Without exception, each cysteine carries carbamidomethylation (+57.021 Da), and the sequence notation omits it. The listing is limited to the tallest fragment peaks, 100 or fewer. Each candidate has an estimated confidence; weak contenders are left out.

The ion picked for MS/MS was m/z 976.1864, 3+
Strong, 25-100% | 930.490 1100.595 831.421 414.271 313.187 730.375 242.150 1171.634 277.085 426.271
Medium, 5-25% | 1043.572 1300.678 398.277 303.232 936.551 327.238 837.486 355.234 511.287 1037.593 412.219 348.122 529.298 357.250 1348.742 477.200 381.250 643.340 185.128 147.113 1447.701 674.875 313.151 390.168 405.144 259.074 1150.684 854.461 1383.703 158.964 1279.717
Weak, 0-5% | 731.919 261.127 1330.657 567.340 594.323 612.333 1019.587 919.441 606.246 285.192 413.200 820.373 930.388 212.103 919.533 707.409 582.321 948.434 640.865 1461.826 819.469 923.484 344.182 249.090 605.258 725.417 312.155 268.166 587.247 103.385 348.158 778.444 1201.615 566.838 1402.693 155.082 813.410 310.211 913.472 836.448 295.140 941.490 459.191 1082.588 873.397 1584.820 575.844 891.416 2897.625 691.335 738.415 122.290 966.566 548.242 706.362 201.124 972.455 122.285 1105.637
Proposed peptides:
- LAGLAPNTVVTLESLM[+15.9949]EAGIVTSNDGPLK 99%
Molecular formula: C127H216N32O44S | Calculated mass: 2925.5369 Da | Error: +0.2 ppm | Intensity explained: 84% | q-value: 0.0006 | From protein: Large ribosomal subunit protein uL15 (rplO, P73303) | Protein positions: 83-111 | Species: Synechocystis sp. | Measured neutral mass: 2925.537 Da | Residues the ladder does not order: L1-A2, P6-T8, S14-L15, P27-L28
Marked peaks:
y9	930.490
y11	1100.595
y8	831.421
y4	414.271
AGLA internal	313.187
y7	730.375
b3	242.150
y12	1171.634
M[+15.9949]E internal	277.085
b5	426.271
y10	1043.572
y13	1300.678
a5	398.277
b10	936.551
a4	327.238
b9	837.486
b4	355.234
y5-H2O	511.287
b11	1037.593
PNTV internal	412.219
M[+15.9949]EA internal	348.122
y5	529.298
y3	357.250
b14-H2O	1348.742
ESLM[+15.9949] internal	477.200
y6	643.340
b2	185.128
y1	147.113
y14	1447.701
PNT internal	313.151
LM[+15.9949]E internal	390.168
M[+15.9949]EAG internal	405.144
M[+15.9949]E-H2O internal	259.074
b12	1150.684
y14-CH4SO	1383.703
b13	1279.717
LM[+15.9949] internal	261.127
PNTVVT internal	612.333
b11-H2O	1019.587
PN internal	212.103
b10-NH3	919.533
b15-H2O	1461.826
b9-H2O	819.469
TLE internal	344.182
M[+15.9949]E-CO internal	249.090
GPL internal	268.166
SLM[+15.9949] internal	348.158
GP internal	155.082
y8-H2O	813.410
PNT-H2O internal	295.140
y11-H2O	1082.588
b8	738.415
TV internal	201.124

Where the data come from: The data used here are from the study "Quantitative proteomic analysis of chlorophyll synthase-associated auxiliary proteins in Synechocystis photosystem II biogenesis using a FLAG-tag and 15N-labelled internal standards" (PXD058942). Organism of origin: Synechocystis sp. PCC 6803. Sample conditions: strain: FLAG-ChlG/ΔchlG/ΔhliC; genotype: FLAG-tagged ChlG, chlG deletion, hliC knockout; material: thylakoid membranes; treatment: high light (300 µmol photons m-2 s-1); time: 2 h high light; medium: BG11; extract: anti-FLAG pulldown of FLAG-ChlG complexes. Enzymatic digestion was performed using trypsin. MS used: Q Exactive HF.